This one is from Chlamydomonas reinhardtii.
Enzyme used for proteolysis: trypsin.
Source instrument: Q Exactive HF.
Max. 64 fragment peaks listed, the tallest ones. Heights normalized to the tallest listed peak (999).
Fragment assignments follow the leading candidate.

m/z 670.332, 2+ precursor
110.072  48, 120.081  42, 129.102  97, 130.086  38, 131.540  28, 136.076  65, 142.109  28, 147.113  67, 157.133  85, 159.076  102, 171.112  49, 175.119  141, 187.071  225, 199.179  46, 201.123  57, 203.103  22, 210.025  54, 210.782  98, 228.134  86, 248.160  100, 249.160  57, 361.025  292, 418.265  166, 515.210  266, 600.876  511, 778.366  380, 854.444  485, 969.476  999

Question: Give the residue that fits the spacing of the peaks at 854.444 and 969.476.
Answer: With a residue mass of 115.027, aspartate (D) matches the gap of 115.032.

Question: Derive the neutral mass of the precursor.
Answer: 1338.649 Da = 2 × (m/z − 1.00728).

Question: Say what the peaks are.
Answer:
* 147.113 = y1
* 248.160 = y2
* 418.265 = y4
* 854.444 = y7
* 969.476 = y8
* 187.071 = b2
* 129.102 = y1-H2O
* 130.086 = y1-NH3
* 159.076 = a2
* 171.112 = int. IG
* 136.076 = immonium Y

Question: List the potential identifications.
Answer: DAALDYC[+57.0215]IGLTK, 0.99